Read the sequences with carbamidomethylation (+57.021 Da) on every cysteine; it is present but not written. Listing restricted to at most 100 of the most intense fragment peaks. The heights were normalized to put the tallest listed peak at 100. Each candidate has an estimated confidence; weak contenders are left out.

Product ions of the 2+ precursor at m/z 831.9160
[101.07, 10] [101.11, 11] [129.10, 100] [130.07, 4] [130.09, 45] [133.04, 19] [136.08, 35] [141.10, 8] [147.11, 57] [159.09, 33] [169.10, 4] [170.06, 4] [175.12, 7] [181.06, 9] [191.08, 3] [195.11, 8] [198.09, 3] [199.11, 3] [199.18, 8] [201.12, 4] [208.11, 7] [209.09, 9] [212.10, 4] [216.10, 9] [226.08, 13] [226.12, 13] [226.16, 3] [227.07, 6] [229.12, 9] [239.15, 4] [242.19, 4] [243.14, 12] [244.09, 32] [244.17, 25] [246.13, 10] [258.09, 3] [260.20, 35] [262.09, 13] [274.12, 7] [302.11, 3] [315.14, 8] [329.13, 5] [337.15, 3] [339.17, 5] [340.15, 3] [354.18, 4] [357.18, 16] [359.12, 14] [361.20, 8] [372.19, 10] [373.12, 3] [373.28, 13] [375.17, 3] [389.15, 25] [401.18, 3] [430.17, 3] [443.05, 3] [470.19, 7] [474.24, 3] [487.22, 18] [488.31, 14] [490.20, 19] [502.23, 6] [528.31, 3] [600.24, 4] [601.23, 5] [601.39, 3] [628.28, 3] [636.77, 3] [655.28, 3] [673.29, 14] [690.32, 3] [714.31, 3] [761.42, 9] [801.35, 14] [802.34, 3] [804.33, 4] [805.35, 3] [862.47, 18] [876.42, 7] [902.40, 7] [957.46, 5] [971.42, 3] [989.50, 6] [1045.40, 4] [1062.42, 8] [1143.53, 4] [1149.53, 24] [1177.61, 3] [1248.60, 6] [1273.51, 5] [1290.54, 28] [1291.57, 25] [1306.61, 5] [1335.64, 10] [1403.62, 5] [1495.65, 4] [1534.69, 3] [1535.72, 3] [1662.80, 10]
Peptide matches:
* KNEDWQTCIDILK: 99%
Mods: only the fixed ones
Elemental formula: C72H115N19O24S
Backbone bonds with an ion: 12 of 12
From protein: Transcription elongation factor GreA (greA, A0A0B7GV08)
Neutral mass: 1661.817 Da
Stretches of unproven order: none
Annotated peaks: 101.07 -> immonium Q | 101.11 -> a1 | 129.10 -> y1-H2O | 130.09 -> y1-NH3 | 133.04 -> immonium C(cam) | 147.11 -> y1 | 159.09 -> immonium W | 226.12 -> b2-NH3 | 242.19 -> y2-H2O | 243.14 -> b2 | 260.20 -> y2 | 354.18 -> b3-H2O | 359.12 -> int. NED | 372.19 -> b3 | 373.28 -> y3 | 375.17 -> int. TCI | 389.15 -> int. CID | 401.18 -> b6++ | 430.17 -> int. DWQ | 470.19 -> b4-NH3 | 487.22 -> b4 | 488.31 -> y4 | 490.20 -> int. TCID | 502.23 -> int. CIDI | 601.39 -> y5 | 636.77 -> b10-H2O++ | 655.28 -> b5-H2O | 673.29 -> b5 | 761.42 -> y6 | 801.35 -> b6 | 862.47 -> y7 | 902.40 -> b7 | 1045.40 -> b8-NH3 | 1062.42 -> b8 | 1273.51 -> b10-NH3 | 1290.54 -> b10 | 1403.62 -> b11 | 1534.69 -> y12
Probably mixed in: APCSVCIETGVEWR, 2+, precursor 832.38. Ions: 169.10 -> b2 | 175.12 -> y1 | 329.13 -> b3 | 361.20 -> y2 | 876.42 -> y7 | 989.50 -> y8 | 1149.53 -> y9 | 1248.60 -> y10 | 1335.64 -> y11

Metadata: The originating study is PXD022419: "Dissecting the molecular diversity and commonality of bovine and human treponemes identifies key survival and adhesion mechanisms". Sample details: material: cell pellet. Protease for the digest: trypsin. Recorded on Q Exactive.